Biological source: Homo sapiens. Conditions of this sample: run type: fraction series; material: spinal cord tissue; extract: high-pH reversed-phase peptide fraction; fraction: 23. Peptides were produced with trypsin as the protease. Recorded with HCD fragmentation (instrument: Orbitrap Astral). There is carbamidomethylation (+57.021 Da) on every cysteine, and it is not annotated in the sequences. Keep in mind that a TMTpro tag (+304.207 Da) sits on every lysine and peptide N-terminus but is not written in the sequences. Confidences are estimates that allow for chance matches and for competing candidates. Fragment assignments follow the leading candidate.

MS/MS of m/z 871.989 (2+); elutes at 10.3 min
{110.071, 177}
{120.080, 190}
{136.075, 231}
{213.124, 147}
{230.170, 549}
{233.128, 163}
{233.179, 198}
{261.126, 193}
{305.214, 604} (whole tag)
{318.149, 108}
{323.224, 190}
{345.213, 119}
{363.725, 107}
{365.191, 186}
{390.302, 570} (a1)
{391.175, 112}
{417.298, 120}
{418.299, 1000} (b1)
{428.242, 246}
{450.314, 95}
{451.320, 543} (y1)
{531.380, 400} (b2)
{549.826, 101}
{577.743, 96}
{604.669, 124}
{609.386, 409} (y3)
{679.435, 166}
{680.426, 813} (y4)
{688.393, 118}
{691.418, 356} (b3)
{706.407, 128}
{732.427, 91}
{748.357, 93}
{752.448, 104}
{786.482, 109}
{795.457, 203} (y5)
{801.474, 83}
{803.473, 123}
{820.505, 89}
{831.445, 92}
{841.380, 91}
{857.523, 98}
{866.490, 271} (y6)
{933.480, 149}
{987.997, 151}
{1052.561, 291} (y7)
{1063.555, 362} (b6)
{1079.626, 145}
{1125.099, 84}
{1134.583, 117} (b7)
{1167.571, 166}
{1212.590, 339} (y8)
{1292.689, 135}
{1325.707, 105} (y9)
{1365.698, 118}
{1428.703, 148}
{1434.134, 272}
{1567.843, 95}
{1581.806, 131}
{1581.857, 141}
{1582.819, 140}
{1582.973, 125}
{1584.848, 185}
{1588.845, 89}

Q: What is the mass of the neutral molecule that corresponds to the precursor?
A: Mass (neutral) 1741.963 Da, computed as (m/z − 1.00728) × 2.

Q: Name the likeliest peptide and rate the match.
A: LLCWADAGTK
Conf.: firm
Not ruled out: -